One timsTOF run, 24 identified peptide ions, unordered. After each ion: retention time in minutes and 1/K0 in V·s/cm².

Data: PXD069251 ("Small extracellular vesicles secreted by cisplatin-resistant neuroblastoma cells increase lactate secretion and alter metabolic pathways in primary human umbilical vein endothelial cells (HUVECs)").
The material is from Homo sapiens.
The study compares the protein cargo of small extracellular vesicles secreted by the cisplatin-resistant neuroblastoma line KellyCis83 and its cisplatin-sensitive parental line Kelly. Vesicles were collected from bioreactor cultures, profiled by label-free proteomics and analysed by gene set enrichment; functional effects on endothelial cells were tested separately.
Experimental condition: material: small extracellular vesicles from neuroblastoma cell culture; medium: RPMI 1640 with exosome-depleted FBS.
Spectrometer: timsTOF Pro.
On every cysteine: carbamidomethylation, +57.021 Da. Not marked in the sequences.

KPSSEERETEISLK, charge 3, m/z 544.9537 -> 1/K0 0.814, RT 12.1 min
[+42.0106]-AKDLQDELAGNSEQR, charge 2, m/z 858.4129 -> 1/K0 1.044, RT 21.1 min
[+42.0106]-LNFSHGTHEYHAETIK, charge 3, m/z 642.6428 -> 1/K0 0.936, RT 19.7 min
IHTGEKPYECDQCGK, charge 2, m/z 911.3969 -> 1/K0 1.061, RT 9.5 min
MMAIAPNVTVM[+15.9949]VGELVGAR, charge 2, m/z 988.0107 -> 1/K0 1.141, RT 49.4 min
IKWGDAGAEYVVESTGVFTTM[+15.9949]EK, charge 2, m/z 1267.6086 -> 1/K0 1.309, RT 42.5 min
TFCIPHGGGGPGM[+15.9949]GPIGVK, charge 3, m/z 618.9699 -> 1/K0 0.817, RT 27.5 min
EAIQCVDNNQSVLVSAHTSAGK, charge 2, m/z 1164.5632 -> 1/K0 1.243, RT 23.0 min
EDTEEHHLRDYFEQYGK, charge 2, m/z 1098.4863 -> 1/K0 1.190, RT 25.7 min
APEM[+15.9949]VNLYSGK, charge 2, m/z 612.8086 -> 1/K0 0.929, RT 19.4 min
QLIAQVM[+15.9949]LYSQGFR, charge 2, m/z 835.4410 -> 1/K0 1.074, RT 40.5 min
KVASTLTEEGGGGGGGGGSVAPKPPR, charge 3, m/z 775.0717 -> 1/K0 1.058, RT 14.9 min
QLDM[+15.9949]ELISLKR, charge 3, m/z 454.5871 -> 1/K0 0.770, RT 27.4 min
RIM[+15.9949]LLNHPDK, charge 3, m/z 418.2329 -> 1/K0 0.729, RT 12.2 min
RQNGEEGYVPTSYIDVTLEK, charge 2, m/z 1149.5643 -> 1/K0 1.226, RT 36.2 min
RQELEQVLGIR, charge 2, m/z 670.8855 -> 1/K0 0.968, RT 29.6 min
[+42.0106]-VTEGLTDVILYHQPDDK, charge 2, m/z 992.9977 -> 1/K0 1.217, RT 42.4 min
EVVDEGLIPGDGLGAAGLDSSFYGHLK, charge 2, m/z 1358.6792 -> 1/K0 1.369, RT 47.3 min
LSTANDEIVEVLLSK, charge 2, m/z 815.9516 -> 1/K0 1.061, RT 49.0 min
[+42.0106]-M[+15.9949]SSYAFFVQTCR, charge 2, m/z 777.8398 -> 1/K0 1.019, RT 40.0 min
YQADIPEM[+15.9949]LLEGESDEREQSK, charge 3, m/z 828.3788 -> 1/K0 0.976, RT 34.3 min
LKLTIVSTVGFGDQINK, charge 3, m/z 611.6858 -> 1/K0 0.842, RT 39.4 min
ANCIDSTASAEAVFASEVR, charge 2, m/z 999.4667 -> 1/K0 1.166, RT 38.6 min
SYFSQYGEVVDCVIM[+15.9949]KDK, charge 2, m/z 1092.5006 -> 1/K0 1.316, RT 42.2 min